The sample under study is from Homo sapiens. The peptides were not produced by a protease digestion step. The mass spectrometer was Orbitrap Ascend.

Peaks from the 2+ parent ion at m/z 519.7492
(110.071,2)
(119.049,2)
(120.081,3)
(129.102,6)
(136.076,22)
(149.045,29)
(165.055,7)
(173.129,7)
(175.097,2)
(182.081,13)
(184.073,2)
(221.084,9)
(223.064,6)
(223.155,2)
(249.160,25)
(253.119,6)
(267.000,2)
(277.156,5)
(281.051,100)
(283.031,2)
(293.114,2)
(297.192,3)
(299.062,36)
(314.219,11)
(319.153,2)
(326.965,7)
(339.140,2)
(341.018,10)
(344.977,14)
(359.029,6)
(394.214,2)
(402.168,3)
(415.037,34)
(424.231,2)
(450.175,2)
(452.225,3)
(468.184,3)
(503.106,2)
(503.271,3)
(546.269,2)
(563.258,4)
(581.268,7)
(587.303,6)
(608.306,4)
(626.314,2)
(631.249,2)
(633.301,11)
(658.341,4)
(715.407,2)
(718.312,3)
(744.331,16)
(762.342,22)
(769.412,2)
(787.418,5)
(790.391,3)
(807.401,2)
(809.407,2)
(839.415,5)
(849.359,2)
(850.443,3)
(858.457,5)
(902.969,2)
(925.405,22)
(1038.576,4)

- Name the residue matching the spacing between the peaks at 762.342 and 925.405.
  The spacing comes out at 163.063. That corresponds to tyrosine (Y), residue mass 163.063.

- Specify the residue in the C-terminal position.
  That is tyrosine (Y).

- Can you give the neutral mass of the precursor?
  Evaluating 2 × (m/z − 1.00728) gives 1037.484 Da.

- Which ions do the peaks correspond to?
  imm(H) (110.071); imm(Y) (136.076); y(1)+ (182.081); a(2)+ (249.160); b(2)+ (277.156); SGGH internal (339.140); y(5)+ (546.269); y(6)+ (633.301); b(7)+ (744.331); y(7)+ (762.342); y(8)+ (925.405)

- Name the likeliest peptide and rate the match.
  1. IYESGGHLY [0.99]